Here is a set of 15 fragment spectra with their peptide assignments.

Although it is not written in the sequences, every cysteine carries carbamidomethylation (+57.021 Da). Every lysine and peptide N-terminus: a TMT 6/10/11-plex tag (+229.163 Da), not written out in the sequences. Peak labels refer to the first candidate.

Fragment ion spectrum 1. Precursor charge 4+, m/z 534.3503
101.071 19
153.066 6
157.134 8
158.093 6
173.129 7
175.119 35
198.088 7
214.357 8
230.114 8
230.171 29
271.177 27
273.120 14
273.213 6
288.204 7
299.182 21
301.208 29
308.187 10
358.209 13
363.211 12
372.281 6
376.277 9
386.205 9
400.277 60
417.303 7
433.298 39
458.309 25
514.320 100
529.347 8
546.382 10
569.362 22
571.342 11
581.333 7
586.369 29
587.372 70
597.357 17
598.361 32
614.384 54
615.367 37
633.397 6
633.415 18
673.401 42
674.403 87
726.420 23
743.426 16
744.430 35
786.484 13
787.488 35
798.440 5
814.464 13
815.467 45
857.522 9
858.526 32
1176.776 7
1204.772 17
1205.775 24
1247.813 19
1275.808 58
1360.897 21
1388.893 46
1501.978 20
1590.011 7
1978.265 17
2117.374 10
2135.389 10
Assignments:
376.277 → y1 +K
433.298 → y2 +G
546.382 → y3 +I
633.415 → y4 +S
1204.772 → b4
1275.808 → b5 +A
1388.893 → b6 +L
1501.978 → b7 +L
1176.776 → a4
1247.813 → a5
1360.897 → a6
230.171 → tag ion
1205.775 → b4 isotope
First choice: KMKEALLSIGK, 0.99
Molecular formula: C86[13C]16H180N18[15N]4O23S

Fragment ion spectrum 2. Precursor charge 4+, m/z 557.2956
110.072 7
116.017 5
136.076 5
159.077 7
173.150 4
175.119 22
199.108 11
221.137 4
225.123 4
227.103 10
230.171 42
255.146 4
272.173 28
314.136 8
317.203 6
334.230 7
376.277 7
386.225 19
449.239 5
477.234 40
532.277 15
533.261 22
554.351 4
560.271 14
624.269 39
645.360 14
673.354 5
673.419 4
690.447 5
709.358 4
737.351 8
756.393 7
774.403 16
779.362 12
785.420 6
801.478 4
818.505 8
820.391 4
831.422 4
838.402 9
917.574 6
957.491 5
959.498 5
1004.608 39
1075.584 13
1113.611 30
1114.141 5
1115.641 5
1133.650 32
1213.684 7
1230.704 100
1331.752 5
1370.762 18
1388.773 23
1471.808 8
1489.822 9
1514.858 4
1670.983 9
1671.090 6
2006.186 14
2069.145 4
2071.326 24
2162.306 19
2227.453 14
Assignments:
175.119 → y1 +R
690.447 → y4 +SAK
818.505 → y5 +Q
917.574 → y6 +V
1004.608 → y7 +S
1133.650 → y8 +E
1230.704 → y9 +P
1331.752 → y10 +T
1388.773 → y11 +G
1489.822 → y12 +T
317.203 → b1 +S
477.234 → b2 +C
624.269 → b3 +M[Oxidation]
737.351 → b4 +L
838.402 → b5 +T
673.419 → y4-NH3
801.478 → y5-NH3
1115.641 → y8-H2O
1213.684 → y9-NH3
1370.762 → y11-H2O
1471.808 → y12-H2O
560.271 → b3-CH4SO
673.354 → b4-CH4SO
774.403 → b5-CH4SO
820.391 → b5-H2O
831.422 → b6-CH4SO
449.239 → a2
709.358 → a4
159.077 → int. TG
199.108 → int. TP
227.103 → int. PE
314.136 → int. PES
230.171 → tag ion
First choice: SCM[Oxidation]LTGTPESVQSAKR, 0.99
Molecular formula: C86[13C]8H162N24[15N]2O31S2

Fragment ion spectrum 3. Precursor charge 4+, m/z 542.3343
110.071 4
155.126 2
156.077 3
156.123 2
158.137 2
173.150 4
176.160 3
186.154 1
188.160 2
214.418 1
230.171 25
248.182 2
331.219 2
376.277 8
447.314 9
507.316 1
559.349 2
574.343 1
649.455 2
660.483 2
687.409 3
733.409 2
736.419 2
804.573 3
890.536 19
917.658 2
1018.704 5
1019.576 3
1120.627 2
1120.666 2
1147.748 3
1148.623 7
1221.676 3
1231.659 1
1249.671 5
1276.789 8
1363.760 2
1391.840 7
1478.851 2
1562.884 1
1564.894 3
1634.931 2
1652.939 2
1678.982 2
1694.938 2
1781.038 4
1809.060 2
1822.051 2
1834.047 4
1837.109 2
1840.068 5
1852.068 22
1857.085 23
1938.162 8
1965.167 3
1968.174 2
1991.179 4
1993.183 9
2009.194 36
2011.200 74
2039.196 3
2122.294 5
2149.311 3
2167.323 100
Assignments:
376.277 → y1 +K
447.314 → y2 +A
804.573 → y3 +K
917.658 → y4 +L
1018.704 → y5 +T
1147.748 → y6 +E
1276.789 → y7 +E
1478.851 → y9 +SD
331.219 → b1 +T
890.536 → b4 +KSD
1019.576 → b5 +E
1148.623 → b6 +E
1249.671 → b7 +T
687.409 → y8-H2O(2+)
1231.659 → b7-H2O
660.483 → a2
1120.627 → a6
1221.676 → a7
230.171 → tag ion
First choice: TKSDEETLKAK, 0.99
Molecular formula: C84[13C]16H172N18[15N]4O29

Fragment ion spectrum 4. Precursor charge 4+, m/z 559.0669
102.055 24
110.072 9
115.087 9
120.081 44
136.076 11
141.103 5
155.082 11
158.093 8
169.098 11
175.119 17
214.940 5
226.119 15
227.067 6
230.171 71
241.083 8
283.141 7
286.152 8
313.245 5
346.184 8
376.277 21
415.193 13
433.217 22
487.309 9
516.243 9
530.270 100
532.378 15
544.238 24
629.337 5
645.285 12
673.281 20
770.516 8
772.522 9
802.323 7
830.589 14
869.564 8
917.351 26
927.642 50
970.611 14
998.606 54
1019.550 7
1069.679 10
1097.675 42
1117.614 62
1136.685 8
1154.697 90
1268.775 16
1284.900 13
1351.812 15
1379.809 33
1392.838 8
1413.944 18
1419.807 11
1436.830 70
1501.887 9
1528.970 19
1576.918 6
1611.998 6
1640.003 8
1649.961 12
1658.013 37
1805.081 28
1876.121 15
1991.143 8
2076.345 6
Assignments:
175.119 → y1 +R
346.184 → y4 +GGG
433.217 → y5 +S
530.270 → y6 +P
629.337 → y7 +V
869.564 → b4
998.606 → b5 +E
1097.675 → b6 +V
1154.697 → b7 +G
1379.809 → b9 +PQ
1436.830 → b10 +G
158.093 → y1-NH3
1136.685 → b7-H2O
1419.807 → b10-NH3
970.611 → a5
1069.679 → a6
1351.812 → a9
226.119 → int. GPA
283.141 → int. GPQ
102.055 → E immonium
230.171 → tag ion
First choice: KGPQEVGPQGPAVPSGGGR, 0.99
Molecular formula: C91[13C]8H163N27[15N]2O29

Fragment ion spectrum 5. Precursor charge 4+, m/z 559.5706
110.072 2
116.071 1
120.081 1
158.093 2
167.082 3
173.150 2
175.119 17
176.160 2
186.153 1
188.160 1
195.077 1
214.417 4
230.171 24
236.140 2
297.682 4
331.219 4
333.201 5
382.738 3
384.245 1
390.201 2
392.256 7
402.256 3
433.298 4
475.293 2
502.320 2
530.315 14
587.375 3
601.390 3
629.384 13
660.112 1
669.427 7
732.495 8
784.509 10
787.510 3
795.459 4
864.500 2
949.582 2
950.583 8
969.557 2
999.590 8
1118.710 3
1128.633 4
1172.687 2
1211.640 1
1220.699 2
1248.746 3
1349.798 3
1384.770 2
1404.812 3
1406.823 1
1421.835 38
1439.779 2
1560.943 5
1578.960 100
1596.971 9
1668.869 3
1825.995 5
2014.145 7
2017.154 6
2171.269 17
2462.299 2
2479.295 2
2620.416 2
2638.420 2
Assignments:
175.119 → y1 +R
732.495 → y4 +SKL
787.510 → b3 +EAK
999.590 → b5 +PD
1128.633 → b6 +E
158.093 → y1-NH3
1172.687 → y8-CH4SO
1384.770 → y10-CH4SO
1439.779 → b9-CH4SO
331.219 → a1
402.256 → a2
230.171 → tag ion
First choice: EAKPDELM[Oxidation]DSKLR, 0.90
Molecular formula: C88[13C]12H170N21[15N]3O30S

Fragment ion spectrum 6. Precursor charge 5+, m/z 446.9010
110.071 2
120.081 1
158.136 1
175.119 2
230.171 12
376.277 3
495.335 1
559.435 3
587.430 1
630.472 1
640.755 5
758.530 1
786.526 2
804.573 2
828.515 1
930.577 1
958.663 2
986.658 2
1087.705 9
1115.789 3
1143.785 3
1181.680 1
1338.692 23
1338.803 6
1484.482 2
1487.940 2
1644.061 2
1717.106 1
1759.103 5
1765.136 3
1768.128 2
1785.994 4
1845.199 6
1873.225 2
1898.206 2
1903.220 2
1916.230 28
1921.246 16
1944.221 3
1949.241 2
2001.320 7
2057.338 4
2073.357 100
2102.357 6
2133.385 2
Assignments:
376.277 → y1 +K
804.573 → y3 +AK
1087.705 → y5 +PW
1644.061 → y8 +AQK
587.430 → b1 +K
786.526 → b3 +AQ
1143.785 → b4 +K
559.435 → a1
630.472 → a2
758.530 → a3
1115.789 → a4
230.171 → tag ion
First choice: KAQKPWAKK, 0.90
Molecular formula: C91[13C]20H185N20[15N]5O21

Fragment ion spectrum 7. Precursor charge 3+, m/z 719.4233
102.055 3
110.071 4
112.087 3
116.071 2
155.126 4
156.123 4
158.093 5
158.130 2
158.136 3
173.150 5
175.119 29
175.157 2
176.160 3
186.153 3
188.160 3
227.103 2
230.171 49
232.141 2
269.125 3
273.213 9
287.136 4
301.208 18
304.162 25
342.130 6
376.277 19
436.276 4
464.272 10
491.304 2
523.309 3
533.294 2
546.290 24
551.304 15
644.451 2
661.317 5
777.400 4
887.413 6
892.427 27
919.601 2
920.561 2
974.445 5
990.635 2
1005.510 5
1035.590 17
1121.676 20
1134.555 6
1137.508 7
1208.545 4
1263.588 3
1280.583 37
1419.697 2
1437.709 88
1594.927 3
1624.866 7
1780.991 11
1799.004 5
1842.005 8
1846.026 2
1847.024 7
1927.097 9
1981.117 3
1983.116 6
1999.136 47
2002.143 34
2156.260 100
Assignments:
376.277 → y1 +K
491.304 → y2 +D
919.601 → y4 +KA
990.635 → y5 +A
1121.676 → y6 +M
644.451 → b2 +GK
920.561 → b4 +FE
1035.590 → b5 +D
1594.927 → b8 +MAK
1780.991 → b10 +AD
2156.260 → prec
102.055 → E immonium
230.171 → tag ion
First choice: GKFEDMAKADK, 0.90
Molecular formula: C85[13C]16H166N18[15N]4O26S

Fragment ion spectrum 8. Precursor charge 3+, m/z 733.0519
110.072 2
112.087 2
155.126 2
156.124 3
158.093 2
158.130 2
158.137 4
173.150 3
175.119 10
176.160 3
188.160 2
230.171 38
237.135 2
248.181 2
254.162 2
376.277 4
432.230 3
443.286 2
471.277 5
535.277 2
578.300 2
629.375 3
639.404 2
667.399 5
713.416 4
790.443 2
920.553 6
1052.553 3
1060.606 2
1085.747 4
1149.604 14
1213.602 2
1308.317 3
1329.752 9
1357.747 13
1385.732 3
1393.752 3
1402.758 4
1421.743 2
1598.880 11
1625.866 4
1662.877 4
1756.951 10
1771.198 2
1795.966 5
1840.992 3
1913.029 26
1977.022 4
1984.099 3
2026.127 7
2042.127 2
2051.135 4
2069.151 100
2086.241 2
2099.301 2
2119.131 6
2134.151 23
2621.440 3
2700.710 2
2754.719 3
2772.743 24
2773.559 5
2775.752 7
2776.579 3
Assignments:
175.119 → y1 +R
629.375 → y6
1213.602 → y11
1662.877 → y15
535.277 → b3 +M[Oxidation]GT
1421.743 → b11
158.093 → y1-NH3
1052.553 → y10-CH4SO
1149.604 → y11-CH4SO
1402.758 → y13-CH4SO
1598.880 → y15-CH4SO
1756.951 → y17-CH4SO
471.277 → b3-CH4SO
667.399 → b5-CH4SO
920.553 → b7-CH4SO
1357.747 → b11-CH4SO
1393.752 → a11
112.087 → R-NH3 immonium
230.171 → tag ion
First choice: M[Oxidation]GTPVPRPPQDM[Oxidation]GQIGVR, 0.90
Molecular formula: C90[13C]4H158N27[15N]O28S2

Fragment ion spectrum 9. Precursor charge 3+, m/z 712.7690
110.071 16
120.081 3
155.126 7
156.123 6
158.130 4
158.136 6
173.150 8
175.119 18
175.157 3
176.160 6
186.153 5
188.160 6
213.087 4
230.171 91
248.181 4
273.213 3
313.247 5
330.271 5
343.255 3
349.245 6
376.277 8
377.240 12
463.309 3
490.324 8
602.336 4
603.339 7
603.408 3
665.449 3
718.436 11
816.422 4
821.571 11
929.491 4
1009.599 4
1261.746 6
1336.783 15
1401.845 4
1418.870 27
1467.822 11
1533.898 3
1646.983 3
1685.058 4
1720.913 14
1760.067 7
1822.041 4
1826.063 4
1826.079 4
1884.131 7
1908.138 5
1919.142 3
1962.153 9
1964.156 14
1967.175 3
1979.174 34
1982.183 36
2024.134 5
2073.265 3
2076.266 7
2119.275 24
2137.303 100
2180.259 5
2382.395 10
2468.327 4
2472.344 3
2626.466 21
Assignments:
175.119 → y1 +R
1418.870 → y8
1533.898 → y9 +D
1646.983 → y10 +I
1760.067 → y11 +L
377.240 → b1 +F
490.324 → b2 +L
603.408 → b3 +I
718.436 → b4 +D
1401.845 → y8-NH3
349.245 → a1
120.081 → F immonium
230.171 → tag ion
First choice: FLIDKNGCVVKR, 0.90
Molecular formula: C88[13C]12H169N22[15N]3O23S

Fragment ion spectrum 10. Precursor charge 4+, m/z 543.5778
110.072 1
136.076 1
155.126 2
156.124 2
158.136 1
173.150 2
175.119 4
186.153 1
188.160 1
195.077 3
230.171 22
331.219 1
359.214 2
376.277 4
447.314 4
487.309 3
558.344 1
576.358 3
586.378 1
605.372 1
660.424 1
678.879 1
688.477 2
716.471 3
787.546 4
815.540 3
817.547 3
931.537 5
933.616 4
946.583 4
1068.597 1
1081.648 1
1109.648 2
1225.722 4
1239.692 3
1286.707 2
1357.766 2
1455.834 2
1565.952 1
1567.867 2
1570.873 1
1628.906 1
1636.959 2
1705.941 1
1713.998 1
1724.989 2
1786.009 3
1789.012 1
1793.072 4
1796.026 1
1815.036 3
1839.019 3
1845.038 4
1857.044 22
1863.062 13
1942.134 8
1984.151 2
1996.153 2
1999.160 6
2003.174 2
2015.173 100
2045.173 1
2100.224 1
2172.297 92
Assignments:
376.277 → y1 +K
447.314 → y2 +A
576.358 → y3 +E
933.616 → y4 +K
1225.722 → y6 +YE
678.879 → y7(2+) +M
1455.834 → y8 +V
359.214 → b1 +E
716.471 → b2 +K
815.540 → b3 +V
946.583 → b4 +M
1109.648 → b5 +Y
1724.989 → b8 +EKE
1796.026 → b9 +A
558.344 → y3-H2O
331.219 → a1
688.477 → a2
787.546 → a3
1081.648 → a5
136.076 → Y immonium
230.171 → tag ion
First choice: EKVMYEKEAK, 0.90
Molecular formula: C87[13C]16H171N17[15N]4O26S

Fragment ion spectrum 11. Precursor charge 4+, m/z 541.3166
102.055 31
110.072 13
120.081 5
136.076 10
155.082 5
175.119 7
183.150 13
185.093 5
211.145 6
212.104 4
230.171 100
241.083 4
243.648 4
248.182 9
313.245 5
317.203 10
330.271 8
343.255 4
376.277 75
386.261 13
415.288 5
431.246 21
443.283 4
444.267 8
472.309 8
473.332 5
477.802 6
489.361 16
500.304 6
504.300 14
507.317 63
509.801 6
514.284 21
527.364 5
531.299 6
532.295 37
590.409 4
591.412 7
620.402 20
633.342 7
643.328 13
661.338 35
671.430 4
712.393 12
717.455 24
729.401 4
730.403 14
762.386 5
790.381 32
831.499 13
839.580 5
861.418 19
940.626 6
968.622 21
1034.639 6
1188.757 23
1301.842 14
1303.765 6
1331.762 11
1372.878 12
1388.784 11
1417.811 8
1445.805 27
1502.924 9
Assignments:
376.277 → y1 +K
507.317 → y2 +M
620.402 → y3 +L
717.455 → y4 +P
831.499 → y6 +GG
1188.757 → y7 +K
1301.842 → y8 +L
1372.878 → y9 +A
317.203 → b1 +S
431.246 → b2 +N
532.295 → b3 +T
661.338 → b4 +E
790.381 → b5 +E
861.418 → b6 +A
1331.762 → b8 +LK
1388.784 → b9 +G
1445.805 → b10 +G
514.284 → b3-H2O
643.328 → b4-H2O
504.300 → a3
633.342 → a4
762.386 → a5
1303.765 → a8
1417.811 → a10
155.082 → int. GP
183.150 → int. PL-CO
211.145 → int. PL
212.104 → int. GGP
415.288 → int. KG
472.309 → int. KGG
671.430 → int. EALK
102.055 → E immonium
230.171 → tag ion
First choice: SNTEEALKGGPLMK, 0.99
Molecular formula: C86[13C]12H167N20[15N]3O28S

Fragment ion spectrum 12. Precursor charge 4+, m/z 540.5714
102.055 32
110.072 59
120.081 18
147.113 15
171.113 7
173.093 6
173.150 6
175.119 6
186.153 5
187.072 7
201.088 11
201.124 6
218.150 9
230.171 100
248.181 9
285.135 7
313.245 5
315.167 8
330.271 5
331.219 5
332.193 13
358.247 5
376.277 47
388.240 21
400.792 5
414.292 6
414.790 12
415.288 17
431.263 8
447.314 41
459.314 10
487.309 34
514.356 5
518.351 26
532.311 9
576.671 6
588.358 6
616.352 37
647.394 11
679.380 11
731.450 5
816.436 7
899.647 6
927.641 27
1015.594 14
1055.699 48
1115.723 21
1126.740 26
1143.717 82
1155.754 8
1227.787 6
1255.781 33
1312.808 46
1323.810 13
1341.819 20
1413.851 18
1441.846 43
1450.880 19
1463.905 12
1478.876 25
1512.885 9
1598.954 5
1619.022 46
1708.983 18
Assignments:
376.277 → y1 +K
447.314 → y2 +A
518.351 → y3 +A
647.394 → y4 +E
358.247 → b2(2+) +QK
414.790 → b3(2+) +I
927.641 → b4 +V
1055.699 → b5 +Q
1126.740 → b6 +A
1255.781 → b7 +E
1312.808 → b8 +G
1441.846 → b9 +E
1512.885 → b10 +A
899.647 → a4
1227.787 → a7
1413.851 → a9
102.055 → E immonium
230.171 → tag ion
First choice: QKIVQAEGEAEAAK, 0.99
Molecular formula: C86[13C]12H166N21[15N]3O29

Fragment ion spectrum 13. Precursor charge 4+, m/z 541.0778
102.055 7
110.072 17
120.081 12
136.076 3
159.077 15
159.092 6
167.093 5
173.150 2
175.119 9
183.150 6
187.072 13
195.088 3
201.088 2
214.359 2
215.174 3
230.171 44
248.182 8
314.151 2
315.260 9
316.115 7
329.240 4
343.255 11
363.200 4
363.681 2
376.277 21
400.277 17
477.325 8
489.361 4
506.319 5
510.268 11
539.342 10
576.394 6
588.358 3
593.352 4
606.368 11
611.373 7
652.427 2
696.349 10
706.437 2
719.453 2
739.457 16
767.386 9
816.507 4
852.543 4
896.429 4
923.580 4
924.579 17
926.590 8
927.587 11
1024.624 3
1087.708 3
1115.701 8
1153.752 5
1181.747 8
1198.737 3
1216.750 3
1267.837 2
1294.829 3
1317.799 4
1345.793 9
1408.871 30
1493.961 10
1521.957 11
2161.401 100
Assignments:
376.277 → y1 +K
477.325 → y2 +T
606.368 → y3 +E
719.453 → y4 +I
816.507 → y5 +P
329.240 → b1 +V
400.277 → b2 +A
611.373 → b4 +PN
1115.701 → b6 +FK
1216.750 → b7 +T
1345.793 → b8 +E
588.358 → y3-H2O
1198.737 → b7-H2O
1087.708 → a6
1317.799 → a8
102.055 → E immonium
120.081 → F immonium
230.171 → tag ion
First choice: VAPNFKTEPIETK, 0.99
Molecular formula: C91[13C]12H168N19[15N]3O27

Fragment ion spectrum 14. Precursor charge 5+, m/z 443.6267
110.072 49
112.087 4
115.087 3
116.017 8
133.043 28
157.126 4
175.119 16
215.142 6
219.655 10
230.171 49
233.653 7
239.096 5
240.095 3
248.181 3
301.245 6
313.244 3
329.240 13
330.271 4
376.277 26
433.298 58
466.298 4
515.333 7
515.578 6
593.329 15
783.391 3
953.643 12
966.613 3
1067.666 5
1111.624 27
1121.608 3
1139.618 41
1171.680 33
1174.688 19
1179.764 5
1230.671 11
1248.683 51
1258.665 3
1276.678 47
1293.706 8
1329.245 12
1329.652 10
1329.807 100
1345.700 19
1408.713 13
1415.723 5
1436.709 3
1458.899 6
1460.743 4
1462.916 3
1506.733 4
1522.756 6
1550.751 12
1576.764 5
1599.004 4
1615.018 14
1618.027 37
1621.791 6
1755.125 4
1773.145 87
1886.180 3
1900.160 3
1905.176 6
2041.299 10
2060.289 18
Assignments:
376.277 → y1 +K
433.298 → y2 +G
593.329 → y3 +C
329.240 → b1 +V
466.298 → b2 +H
233.653 → b2(2+)
1139.618 → b8
1276.678 → b9 +H
1436.709 → b10 +C
1550.751 → b11 +N
1621.791 → b12 +A
1121.608 → b8-H2O
1258.665 → b9-H2O
301.245 → a1
1111.624 → a8
1248.683 → a9
1408.713 → a10
1522.756 → a11
110.072 → H immonium
112.087 → R-NH3 immonium
133.043 → C(cam) immonium
230.171 → tag ion
First choice: VHSGERPFHCNACGK, 0.99
Molecular formula: C88[13C]8H150N28[15N]2O26S2

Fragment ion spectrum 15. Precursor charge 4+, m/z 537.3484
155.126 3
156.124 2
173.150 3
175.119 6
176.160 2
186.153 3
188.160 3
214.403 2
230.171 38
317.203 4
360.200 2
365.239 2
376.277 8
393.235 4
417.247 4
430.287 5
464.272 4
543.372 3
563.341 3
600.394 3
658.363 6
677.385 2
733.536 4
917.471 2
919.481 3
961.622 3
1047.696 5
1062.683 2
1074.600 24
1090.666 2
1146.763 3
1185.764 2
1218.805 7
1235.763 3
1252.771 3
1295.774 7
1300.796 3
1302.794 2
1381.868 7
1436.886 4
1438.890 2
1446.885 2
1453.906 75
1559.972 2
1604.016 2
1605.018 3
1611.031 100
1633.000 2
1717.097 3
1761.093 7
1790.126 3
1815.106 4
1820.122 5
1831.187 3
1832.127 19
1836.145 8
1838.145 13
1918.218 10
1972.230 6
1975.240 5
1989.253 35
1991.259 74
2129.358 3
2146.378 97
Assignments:
376.277 → y1 +K
733.536 → y2 +K
961.622 → y4 +NN
1090.666 → y5 +E
1604.016 → y8 +GVK
1717.097 → y9 +L
317.203 → b1 +S
430.287 → b2 +L
543.372 → b3 +L
600.394 → b4 +G
1185.764 → b7 +VKE
2146.378 → prec
230.171 → tag ion
1605.018 → y8 isotope
First choice: SLLGVKENNKK, 0.90
Molecular formula: C85[13C]16H176N20[15N]4O25

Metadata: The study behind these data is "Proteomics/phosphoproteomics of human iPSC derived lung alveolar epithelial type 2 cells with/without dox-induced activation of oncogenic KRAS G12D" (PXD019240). Sample: Homo sapiens. Peptides were produced with trypsin as the protease. Spectrometer: Q Exactive HF-X. Fragment m/z values are singly charged equivalents where a charge could be assigned, and as recorded otherwise.